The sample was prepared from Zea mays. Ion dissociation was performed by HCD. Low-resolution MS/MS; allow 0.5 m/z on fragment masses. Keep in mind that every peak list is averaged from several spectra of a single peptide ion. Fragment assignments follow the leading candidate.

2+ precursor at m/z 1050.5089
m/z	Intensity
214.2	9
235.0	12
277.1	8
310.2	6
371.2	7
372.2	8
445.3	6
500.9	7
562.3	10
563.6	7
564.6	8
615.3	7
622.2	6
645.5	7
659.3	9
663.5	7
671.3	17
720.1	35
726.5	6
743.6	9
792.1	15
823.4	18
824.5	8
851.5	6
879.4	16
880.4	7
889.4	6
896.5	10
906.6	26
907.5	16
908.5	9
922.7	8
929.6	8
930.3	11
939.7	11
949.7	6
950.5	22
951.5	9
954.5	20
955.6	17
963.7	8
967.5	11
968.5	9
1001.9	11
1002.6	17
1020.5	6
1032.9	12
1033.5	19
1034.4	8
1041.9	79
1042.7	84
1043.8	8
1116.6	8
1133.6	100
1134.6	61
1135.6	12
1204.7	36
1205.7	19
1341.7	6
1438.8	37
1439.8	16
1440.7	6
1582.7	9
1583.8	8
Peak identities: a2 = 214.2, b3-NH3 = 372.2, y5 = 562.3, b6-NH3 = 645.5, y13++ = 671.3, y14++ = 720.1, b14++ = 726.5, y16++ = 792.1, y8 = 823.4, y8 M+1 = 824.5, b8-NH3 = 879.4, b8-NH3 M+1 = 880.4, b8 = 896.5, y9 = 922.7, b9-NH3 = 950.5, b9-NH3 M+1 = 951.5, b19++ = 963.7, b9 = 967.5, b9 M+1 = 968.5, precursor-H2O++ = 1041.9, y11-NH3 = 1116.6, y11 = 1133.6, y11 M+1 = 1134.6, y12 = 1204.7, y12 M+1 = 1205.7, y13 = 1341.7, y14 = 1438.8, y14 M+1 = 1439.8, y16 = 1582.7, y16 M+1 = 1583.8
Best hit: QLFEGSPHAPNVSSSSSNVR (confidence 0.99)
Chemical formula: C88H138N28O32 | Monoisotopic mass: 2099.0032 Da | Bond coverage: 10 of 19 | Order not fixed by the main ion series: Q1-E4, G5-S6, P10-N11, S16-V19